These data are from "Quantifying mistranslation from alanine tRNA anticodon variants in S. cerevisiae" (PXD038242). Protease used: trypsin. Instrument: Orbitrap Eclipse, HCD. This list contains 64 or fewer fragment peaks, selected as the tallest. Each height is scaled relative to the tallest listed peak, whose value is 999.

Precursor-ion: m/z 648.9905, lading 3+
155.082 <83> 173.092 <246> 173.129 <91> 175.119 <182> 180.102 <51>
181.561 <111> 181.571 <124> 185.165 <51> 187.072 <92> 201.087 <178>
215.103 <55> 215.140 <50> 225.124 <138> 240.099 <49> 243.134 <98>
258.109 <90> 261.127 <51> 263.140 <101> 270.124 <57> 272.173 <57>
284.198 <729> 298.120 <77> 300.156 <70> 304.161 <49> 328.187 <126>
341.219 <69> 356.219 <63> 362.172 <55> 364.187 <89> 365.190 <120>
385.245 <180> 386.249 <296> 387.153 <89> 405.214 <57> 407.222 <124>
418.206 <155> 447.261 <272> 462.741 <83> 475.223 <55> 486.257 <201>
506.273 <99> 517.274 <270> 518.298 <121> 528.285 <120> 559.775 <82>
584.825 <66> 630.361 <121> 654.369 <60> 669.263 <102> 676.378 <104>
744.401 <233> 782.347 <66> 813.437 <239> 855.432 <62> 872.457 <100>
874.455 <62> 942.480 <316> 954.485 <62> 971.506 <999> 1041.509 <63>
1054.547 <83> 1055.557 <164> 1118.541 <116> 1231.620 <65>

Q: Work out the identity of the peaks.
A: y1 +R (175.119); y5 (654.369); y7 +GY (874.455); y8 +P (971.506); y8++ (486.257); y9 +M[Oxidation] (1118.541); y9++ (559.775); y10 +L (1231.620); b2 +AE (201.087); b3 +G (258.109); b4 +E (387.153); y8-NH3 (954.485); y9-CH4SO (1054.547); b3-H2O (240.099); a2 (173.092); internal-GEI (300.156); internal-IDV (328.187); internal-DVLM[Oxidation] (475.223)

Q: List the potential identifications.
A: AEGEIDVLM[Oxidation]PGYTHLQR, probability 99%

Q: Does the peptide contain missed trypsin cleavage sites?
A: Missed sites: 0.